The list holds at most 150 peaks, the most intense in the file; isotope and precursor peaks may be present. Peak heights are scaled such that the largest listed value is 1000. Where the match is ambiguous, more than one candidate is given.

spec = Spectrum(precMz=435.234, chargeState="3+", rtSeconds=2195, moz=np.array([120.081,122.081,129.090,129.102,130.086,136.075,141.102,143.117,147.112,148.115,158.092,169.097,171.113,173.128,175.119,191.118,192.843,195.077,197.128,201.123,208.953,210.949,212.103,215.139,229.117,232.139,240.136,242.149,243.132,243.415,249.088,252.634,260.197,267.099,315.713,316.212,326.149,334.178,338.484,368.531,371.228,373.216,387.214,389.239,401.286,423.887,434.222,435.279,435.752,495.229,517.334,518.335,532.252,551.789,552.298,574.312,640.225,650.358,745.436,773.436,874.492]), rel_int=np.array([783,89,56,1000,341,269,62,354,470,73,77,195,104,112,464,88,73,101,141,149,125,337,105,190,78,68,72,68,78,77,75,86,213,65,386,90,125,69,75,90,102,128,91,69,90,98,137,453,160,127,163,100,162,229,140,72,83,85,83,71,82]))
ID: NPAFEDIKELK (prob. 99%)
PTMs: none
Molecular formula: C59H94N14O19
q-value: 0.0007
Neutral mass: 1302.680 Da
Residues the ladder does not order: N1-P2, A3-F4, E5-D6
Fragment annotation: 120.081 (immonium F), 129.102 (y1-H2O), 130.086 (y1-NH3), 147.112 (y1), 148.115 (y1 M+1), 195.077 (b2-NH3), 212.103 (b2), 260.197 (y2), 315.713 (y5^2), 316.212 (y5^2 M+1), 371.228 (y3-H2O), 389.239 (y3), 517.334 (y4), 518.335 (y4 M+1), 874.492 (y7)

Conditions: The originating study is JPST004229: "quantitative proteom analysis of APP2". The sample material stems from Arabidopsis thaliana. The study examines how Rubisco large subunit (RbcL) in Arabidopsis is processed at its N-terminus by chloroplast aminopeptidases (MetAP1C, AMPP2) and the acetyltransferase GNAT7. It asks how disrupting this pathway affects Rubisco assembly, stimulation and stability. This dataset is a quantitative proteome analysis related to AMPP2. The peptides result from digestion with trypsin. Precursors were fragmented using HCD; instrument: Orbitrap Exploris 480.